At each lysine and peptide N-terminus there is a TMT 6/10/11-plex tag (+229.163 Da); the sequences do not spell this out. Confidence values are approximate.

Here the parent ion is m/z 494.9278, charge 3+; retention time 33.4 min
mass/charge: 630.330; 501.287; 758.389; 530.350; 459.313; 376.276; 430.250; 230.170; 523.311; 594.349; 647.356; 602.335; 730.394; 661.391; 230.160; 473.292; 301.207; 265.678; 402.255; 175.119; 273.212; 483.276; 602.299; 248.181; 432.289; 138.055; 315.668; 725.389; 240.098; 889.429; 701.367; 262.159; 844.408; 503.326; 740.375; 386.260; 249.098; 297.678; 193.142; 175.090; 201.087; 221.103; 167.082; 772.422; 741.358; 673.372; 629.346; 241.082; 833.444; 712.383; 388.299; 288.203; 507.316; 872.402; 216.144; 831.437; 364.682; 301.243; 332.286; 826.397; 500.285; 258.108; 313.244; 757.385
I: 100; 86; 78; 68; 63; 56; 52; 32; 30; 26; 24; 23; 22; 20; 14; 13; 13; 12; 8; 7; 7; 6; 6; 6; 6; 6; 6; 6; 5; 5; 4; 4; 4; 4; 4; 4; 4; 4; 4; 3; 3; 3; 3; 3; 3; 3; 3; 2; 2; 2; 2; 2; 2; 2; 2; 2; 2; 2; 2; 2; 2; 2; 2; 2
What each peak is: int(EA) at 201.087, y2-CH4SO 2+ at 230.160, whole tag at 230.170, int(EQ-H2O) at 240.098, int(EQ) at 258.108, y2 2+ at 262.159, y3-CH4SO 2+ at 265.678, a1 at 273.212, y3 2+ at 297.678, b1 at 301.207, y1 at 376.276, a2 at 402.255, b2 at 430.250, y2-CH4SO at 459.313, a3 at 473.292, b3-H2O at 483.276, b3 at 501.287, y2 at 523.311, y3-CH4SO at 530.350, y3 at 594.349, a4 at 602.335, b4 at 630.330, y4-CH4SO at 661.391, y4 at 725.389, a5 at 730.394, b5-H2O at 740.375, b5-NH3 at 741.358, b5 at 758.389, b6-NH3 at 872.402, b6 at 889.429
Possible sequences:
1. AEAEQMAM[Oxidation]K (0.99)
PTMs: oxidation on M8
Mass error: -0.5 ppm
Share of listed intensity explained: 85%
Cleavages seen: 8 of 8
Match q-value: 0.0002
Protein match: Flotillin-1 (Flo1, O61491)
Neutral mass: 1481.762 Da

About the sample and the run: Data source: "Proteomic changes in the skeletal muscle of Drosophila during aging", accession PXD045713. Species sampled: Drosophila melanogaster. Recorded for this sample: run type: fraction series; strain: w1118; material: thorax (skeletal muscle), male; mixed conditions: age 1 week and 8 weeks; fraction: 8. The peptides result from digestion with trypsin. Instrument used: Orbitrap Fusion. Fragmentation used: HCD.